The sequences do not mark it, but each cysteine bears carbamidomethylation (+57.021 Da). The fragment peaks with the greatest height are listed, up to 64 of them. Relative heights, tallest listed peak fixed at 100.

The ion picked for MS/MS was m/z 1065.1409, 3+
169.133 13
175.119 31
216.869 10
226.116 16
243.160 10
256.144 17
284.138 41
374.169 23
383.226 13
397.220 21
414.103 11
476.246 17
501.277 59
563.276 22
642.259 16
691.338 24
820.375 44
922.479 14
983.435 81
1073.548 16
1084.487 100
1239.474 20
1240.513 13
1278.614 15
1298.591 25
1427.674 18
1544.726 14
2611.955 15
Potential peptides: {"GMGESCFEDLLPWLMETLTYEQSSVDR": "90%"}
Modified residues: only the fixed ones; Chemical formula: C138H209N33O48S3; Theoretical neutral mass: 3192.4090 Da; Mass error: -2.5 ppm; Share of listed intensity explained: 58%; Residues the ladder does not order: G1-M15, E16-L18, S24-D26
Matched peaks:
169.133 13 unassigned
175.119 31 y_1
216.869 10 unassigned
226.116 16 unassigned
243.160 10 unassigned
256.144 17 internal-PW-CO
284.138 41 internal-PW
374.169 23 unassigned
383.226 13 unassigned
397.220 21 internal-LPW
414.103 11 unassigned
476.246 17 y_4
501.277 59 unassigned
563.276 22 y_5
642.259 16 unassigned
691.338 24 y_6
820.375 44 y_7
922.479 14 unassigned
983.435 81 y_8
1073.548 16 unassigned
1084.487 100 y_9
1239.474 20 unassigned
1240.513 13 unassigned
1278.614 15 unassigned
1298.591 25 unassigned
1427.674 18 y_12
1544.726 14 unassigned
2611.955 15 unassigned

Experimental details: Organism: Cricetulus griseus. Sample details: strain: CHO cells; material: cells; extract: membrane fraction. Digestion enzyme: trypsin. The instrument in this experiment was Q Exactive HF. Charge deconvolution was applied to those fragments whose charge was readable.